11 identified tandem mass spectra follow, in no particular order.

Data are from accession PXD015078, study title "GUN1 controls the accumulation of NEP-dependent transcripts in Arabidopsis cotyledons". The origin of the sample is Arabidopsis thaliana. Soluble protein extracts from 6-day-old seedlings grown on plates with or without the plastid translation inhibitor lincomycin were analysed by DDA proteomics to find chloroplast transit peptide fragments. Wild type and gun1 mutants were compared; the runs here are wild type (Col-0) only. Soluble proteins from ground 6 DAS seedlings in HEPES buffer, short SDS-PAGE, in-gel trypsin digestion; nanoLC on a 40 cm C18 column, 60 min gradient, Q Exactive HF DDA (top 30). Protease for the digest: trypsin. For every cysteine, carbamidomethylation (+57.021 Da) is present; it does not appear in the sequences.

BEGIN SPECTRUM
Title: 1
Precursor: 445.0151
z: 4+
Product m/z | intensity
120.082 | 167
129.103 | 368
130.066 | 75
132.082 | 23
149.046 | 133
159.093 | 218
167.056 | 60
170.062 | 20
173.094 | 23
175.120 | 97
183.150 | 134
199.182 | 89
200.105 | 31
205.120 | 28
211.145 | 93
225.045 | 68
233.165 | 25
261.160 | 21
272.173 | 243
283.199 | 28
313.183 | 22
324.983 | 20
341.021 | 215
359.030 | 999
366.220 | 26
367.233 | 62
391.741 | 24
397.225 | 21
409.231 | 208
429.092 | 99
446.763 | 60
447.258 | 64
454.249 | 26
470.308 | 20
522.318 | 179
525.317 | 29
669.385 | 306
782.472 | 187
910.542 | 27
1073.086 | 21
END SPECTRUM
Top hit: IKPLWGTAQLFLHPR
P(correct): 98%
Chemical formula: C86H133N23O18
Theoretical neutral mass: 1776.0199 Da
Precursor mass error: +6.4 ppm
Bonds covered: 6 of 14
Matched peaks: 120.082 [imm. F], 159.093 [imm. W], 175.120 [y1], 205.120 [y3++], 272.173 [y2], 391.741 [y6++], 397.225 [internal PLW], 409.231 [y3], 447.258 [y7-NH3++], 454.249 [internal PLWG], 522.318 [y4], 669.385 [y5], 782.472 [y6]

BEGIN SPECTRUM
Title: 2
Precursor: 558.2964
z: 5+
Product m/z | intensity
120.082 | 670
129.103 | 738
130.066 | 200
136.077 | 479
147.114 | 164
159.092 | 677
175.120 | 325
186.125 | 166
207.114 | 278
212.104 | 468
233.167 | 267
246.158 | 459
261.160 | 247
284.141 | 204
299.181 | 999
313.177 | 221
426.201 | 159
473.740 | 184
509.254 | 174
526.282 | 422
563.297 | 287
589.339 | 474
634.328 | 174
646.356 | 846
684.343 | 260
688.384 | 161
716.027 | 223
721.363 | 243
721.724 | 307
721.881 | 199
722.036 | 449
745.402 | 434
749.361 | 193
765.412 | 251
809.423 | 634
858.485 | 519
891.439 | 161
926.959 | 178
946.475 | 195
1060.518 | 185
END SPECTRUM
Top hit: VKNPWPNVDAHSGVLLNHYGLTEAR
P(correct): 90%
Chemical formula: C125H191N37O36
Theoretical neutral mass: 2786.4252 Da
Precursor mass error: +7.3 ppm
Bonds covered: 11 of 24
Matched peaks: 136.077 [imm. Y], 159.092 [imm. W], 175.120 [y1], 246.158 [y2], 313.177 [b5++], 426.201 [internal PNVD], 473.740 [y8++], 526.282 [internal KNPW], 589.339 [y5], 646.356 [y6], 721.881 [y13++], 765.412 [y14++], 809.423 [y7], 926.959 [y17++], 946.475 [y8], 1060.518 [y9]

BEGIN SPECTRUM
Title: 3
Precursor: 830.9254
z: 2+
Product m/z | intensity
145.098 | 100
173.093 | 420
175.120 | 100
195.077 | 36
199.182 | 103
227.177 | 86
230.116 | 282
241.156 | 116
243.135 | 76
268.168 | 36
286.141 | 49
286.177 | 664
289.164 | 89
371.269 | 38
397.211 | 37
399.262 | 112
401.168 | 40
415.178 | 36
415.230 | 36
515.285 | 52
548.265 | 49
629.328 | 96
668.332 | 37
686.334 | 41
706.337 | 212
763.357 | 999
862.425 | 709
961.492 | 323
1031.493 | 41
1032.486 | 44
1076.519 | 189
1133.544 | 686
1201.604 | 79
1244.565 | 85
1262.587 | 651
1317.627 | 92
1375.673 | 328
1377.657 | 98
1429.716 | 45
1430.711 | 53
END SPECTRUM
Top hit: TAIIEGDVVGGTCVNR
P(correct): 99%
Chemical formula: C68H117N21O25S
Theoretical neutral mass: 1659.8250 Da
Precursor mass error: +6.8 ppm
Bonds covered: 12 of 15
Matched peaks: 145.098 [a2], 173.093 [b2], 175.120 [y1], 199.182 [internal II-CO], 227.177 [internal II], 243.135 [internal IE], 268.168 [b3-H2O], 286.177 [b3], 289.164 [y2], 371.269 [a4], 399.262 [b4], 401.168 [internal EGDV], 548.265 [y4], 706.337 [y6], 763.357 [y7], 862.425 [y8], 961.492 [y9], 1076.519 [y10], 1133.544 [y11], 1244.565 [y12-H2O], 1262.587 [y12], 1375.673 [y13]

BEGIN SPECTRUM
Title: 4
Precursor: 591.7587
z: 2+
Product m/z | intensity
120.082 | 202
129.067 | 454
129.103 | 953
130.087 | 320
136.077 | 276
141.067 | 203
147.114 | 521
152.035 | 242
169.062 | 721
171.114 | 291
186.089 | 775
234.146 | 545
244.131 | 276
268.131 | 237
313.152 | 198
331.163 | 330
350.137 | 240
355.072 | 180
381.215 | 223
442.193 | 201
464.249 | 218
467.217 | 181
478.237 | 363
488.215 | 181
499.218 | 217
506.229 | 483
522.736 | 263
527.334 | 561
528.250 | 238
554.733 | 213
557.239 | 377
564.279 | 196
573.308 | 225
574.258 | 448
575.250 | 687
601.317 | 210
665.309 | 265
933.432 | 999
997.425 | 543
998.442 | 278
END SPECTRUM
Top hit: GQGGSMHM[+15.9949]FSK
P(correct): 99%
Chemical formula: C48H75N15O16S2
Theoretical neutral mass: 1181.4958 Da
Precursor mass error: +6.0 ppm
Bonds covered: 7 of 10
Matched peaks: 120.082 [imm. F], 129.103 [y1-H2O], 130.087 [y1-NH3], 147.114 [y1], 169.062 [b2-NH3], 186.089 [b2], 234.146 [y2], 381.215 [y3], 442.193 [y7++], 464.249 [y4-CH4SO], 467.217 [y9-CH4SO++], 499.218 [y9++], 528.250 [y4], 554.733 [y10-NH3++], 665.309 [y5], 933.432 [y9-CH4SO], 997.425 [y9]

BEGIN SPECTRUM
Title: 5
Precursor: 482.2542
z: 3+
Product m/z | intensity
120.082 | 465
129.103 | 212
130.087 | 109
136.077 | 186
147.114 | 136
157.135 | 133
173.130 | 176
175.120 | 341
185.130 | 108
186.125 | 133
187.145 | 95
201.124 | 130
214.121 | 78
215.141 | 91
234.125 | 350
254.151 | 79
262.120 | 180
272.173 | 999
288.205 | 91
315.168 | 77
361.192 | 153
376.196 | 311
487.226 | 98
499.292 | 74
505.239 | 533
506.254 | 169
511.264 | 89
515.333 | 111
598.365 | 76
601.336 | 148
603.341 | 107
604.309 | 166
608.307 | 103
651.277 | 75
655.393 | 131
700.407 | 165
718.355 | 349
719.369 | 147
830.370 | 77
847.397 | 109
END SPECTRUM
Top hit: LASINVENVESNR
P(correct): 99%
Chemical formula: C59H101N19O23
Theoretical neutral mass: 1443.7318 Da
Precursor mass error: +6.2 ppm
Bonds covered: 8 of 12
Matched peaks: 157.135 [a2], 175.120 [y1], 185.130 [b2], 254.151 [b3-H2O], 315.168 [internal SIN], 376.196 [y3], 487.226 [y4-H2O], 499.292 [b5], 505.239 [y4], 598.365 [b6], 604.309 [y5], 718.355 [y6], 830.370 [y7-NH3], 847.397 [y7]

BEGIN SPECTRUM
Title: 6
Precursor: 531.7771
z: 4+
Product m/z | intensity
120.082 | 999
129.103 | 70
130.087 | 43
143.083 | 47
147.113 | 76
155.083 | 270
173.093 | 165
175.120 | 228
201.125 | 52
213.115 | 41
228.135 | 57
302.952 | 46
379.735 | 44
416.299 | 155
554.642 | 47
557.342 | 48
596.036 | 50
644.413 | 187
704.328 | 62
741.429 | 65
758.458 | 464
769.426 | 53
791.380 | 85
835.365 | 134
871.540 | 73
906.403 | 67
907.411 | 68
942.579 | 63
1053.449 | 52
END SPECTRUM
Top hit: EAFDFRPGMMAINLDLKR
P(correct): 90%
Chemical formula: C94H150N26O26S2
Theoretical neutral mass: 2123.0656 Da
Precursor mass error: +6.4 ppm
Bonds covered: 7 of 17
Matched peaks: 120.082 [imm. F], 155.083 [internal PG], 173.093 [a2], 175.120 [y1], 228.135 [internal IN], 379.735 [y6++], 416.299 [y3], 554.642 [y14+++], 644.413 [y5], 741.429 [y6-NH3], 758.458 [y6], 871.540 [y7], 942.579 [y8]

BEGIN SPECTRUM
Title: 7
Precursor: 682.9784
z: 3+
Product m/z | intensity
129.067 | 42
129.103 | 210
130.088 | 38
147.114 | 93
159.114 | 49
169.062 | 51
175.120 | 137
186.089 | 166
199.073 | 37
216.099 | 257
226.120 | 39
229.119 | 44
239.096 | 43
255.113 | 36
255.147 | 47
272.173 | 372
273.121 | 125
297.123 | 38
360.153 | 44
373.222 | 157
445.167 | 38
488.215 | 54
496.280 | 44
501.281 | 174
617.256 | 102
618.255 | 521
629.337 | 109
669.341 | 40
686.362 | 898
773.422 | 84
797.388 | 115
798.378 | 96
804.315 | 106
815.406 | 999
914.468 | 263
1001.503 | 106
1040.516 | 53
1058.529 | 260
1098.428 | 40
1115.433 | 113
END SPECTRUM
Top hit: SQGSQGSGDGQGSVEGQQTPR
P(correct): 99%
Chemical formula: C78H127N29O36
Theoretical neutral mass: 2045.8999 Da
Precursor mass error: +6.6 ppm
Bonds covered: 15 of 20
Matched peaks: 175.120 [y1], 186.089 [internal QG], 199.073 [b2-NH3], 216.099 [b2], 229.119 [internal VE], 255.113 [b3-H2O], 255.147 [y2-NH3], 272.173 [y2], 273.121 [b3], 360.153 [b4], 373.222 [y3], 488.215 [b5], 501.281 [y4], 629.337 [y5], 669.341 [y6-NH3], 686.362 [y6], 797.388 [y7-H2O], 798.378 [y7-NH3], 804.315 [b9], 815.406 [y7], 914.468 [y8], 1001.503 [y9], 1040.516 [y10-H2O], 1058.529 [y10], 1115.433 [b13-H2O]

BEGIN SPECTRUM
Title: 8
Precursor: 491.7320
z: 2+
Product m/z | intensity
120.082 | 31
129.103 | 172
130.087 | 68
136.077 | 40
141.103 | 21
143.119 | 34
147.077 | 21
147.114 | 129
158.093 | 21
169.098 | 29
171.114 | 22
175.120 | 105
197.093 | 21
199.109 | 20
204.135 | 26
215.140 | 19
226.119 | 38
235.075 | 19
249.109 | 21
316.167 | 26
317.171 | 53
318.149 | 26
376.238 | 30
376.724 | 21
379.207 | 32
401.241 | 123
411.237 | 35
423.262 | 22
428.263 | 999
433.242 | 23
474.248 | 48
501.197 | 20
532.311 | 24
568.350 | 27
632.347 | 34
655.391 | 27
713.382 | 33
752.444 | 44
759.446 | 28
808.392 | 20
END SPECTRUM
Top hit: SSSDVQMTK
P(correct): 90%
Chemical formula: C38H67N11O17S
Theoretical neutral mass: 981.4437 Da
Precursor mass error: +5.8 ppm
Bonds covered: 3 of 8
Matched peaks: 129.103 [y1-H2O], 130.087 [y1-NH3], 147.077 [a2], 147.114 [y1], 379.207 [y3], 808.392 [y7]

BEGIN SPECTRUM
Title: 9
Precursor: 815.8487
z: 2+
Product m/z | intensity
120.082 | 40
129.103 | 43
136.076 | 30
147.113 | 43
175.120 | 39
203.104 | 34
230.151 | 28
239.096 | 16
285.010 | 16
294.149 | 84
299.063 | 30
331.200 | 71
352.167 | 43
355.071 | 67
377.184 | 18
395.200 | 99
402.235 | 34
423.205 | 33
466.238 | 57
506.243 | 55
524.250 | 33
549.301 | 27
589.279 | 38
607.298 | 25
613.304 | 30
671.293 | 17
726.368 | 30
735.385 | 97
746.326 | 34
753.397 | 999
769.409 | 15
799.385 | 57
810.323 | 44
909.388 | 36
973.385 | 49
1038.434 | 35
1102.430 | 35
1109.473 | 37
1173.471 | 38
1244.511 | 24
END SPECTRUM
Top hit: SGIEAAEYACEM[+15.9949]QR
P(correct): 90%
Chemical formula: C65H103N19O26S2
Theoretical neutral mass: 1629.6763 Da
Precursor mass error: +4.0 ppm
Bonds covered: 6 of 13
Matched peaks: 136.076 [imm. Y], 175.120 [y1], 230.151 [a3], 746.326 [y6-CH4SO], 810.323 [y6], 909.388 [y7-CH4SO], 973.385 [y7], 1038.434 [y8-CH4SO], 1102.430 [y8], 1109.473 [y9-CH4SO], 1173.471 [y9], 1244.511 [y10]

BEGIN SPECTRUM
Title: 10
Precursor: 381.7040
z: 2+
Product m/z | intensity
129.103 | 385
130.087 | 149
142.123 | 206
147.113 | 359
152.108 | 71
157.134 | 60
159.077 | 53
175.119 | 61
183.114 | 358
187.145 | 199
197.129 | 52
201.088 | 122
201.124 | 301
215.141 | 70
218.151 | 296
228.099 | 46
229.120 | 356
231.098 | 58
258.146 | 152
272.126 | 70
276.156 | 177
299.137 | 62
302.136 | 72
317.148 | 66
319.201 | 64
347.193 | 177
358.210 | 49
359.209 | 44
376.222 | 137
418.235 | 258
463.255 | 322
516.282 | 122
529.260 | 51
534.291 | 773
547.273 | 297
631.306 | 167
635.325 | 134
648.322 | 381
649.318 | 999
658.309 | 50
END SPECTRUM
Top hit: LDASGTAK
P(correct): 99%
Chemical formula: C31H55N9O13
Theoretical neutral mass: 761.3919 Da
Precursor mass error: +2.0 ppm
Bonds covered: 7 of 7
Matched peaks: 129.103 [y1-H2O], 130.087 [y1-NH3], 147.113 [y1], 159.077 [internal AS], 201.124 [a2], 218.151 [y2], 229.120 [b2], 317.148 [internal ASGT], 319.201 [y3], 358.210 [y4-H2O], 376.222 [y4], 463.255 [y5], 516.282 [y6-H2O], 534.291 [y6], 631.306 [y7-H2O], 649.318 [y7]

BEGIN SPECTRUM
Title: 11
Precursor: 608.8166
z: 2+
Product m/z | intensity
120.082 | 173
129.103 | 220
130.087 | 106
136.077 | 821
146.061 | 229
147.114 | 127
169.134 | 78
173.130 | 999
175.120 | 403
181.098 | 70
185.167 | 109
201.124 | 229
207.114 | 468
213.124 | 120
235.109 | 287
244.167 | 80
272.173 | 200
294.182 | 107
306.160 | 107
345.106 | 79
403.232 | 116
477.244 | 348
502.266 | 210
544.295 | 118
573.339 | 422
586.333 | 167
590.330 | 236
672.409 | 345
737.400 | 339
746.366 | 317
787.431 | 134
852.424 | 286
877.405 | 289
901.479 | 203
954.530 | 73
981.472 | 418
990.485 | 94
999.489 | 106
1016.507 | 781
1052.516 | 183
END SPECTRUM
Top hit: TVDNDVGIIDR
P(correct): 99%
Chemical formula: C50H85N15O20
Theoretical neutral mass: 1215.6095 Da
Precursor mass error: +7.5 ppm
Bonds covered: 7 of 10
Matched peaks: 173.130 [a2], 175.120 [y1], 201.124 [b2], 345.106 [internal DND], 403.232 [y3], 573.339 [y5], 672.409 [y6], 787.431 [y7], 901.479 [y8], 999.489 [y9-NH3], 1016.507 [y9]